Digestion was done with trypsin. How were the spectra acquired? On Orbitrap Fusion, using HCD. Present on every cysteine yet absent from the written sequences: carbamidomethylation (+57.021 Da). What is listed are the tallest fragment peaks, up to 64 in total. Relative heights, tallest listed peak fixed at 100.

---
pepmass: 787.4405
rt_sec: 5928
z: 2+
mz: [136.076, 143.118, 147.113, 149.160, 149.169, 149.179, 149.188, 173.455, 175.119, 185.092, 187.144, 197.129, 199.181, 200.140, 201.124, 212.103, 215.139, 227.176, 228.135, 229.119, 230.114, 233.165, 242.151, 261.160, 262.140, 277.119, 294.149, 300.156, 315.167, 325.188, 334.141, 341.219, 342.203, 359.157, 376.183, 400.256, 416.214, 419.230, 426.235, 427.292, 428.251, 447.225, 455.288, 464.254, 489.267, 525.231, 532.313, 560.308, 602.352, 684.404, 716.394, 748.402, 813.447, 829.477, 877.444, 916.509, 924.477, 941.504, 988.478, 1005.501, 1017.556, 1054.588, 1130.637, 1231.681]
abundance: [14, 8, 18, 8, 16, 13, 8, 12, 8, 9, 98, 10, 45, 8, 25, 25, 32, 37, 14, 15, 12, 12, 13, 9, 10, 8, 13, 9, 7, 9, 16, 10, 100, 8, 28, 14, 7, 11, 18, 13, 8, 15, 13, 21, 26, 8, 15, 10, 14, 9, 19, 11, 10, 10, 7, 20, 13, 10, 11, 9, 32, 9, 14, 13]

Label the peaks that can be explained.
147.11 y1+, 262.14 y2+, 376.18 y3+, 489.27 y4+, 602.35 y5+, 716.39 y6+, 829.48 y7+, 916.51 y8+, 1017.56 y9+, 1130.64 y10+, 1231.68 y11+, 215.14 b2+, 359.16 y3-NH3+, 197.13 b2-H2O+, 325.19 b3-H2O+, 426.24 b4-H2O+, 187.14 a2+, 315.17 internal SLN, 341.22 internal LNL, 416.21 internal TSLN, 428.25 internal SLNL

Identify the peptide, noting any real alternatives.
TIQTLTSLNLLNDK (confidence 99%)
Looks chimeric with: LLDLIQEGNIGLM[Oxidation]K/2 at m/z 786.94, with 227.18 b2+, 294.15 y2+, 342.20 b3+, 455.29 b4+, 464.25 y4+, 748.40 y7+, 877.44 y8+, 1005.50 y9+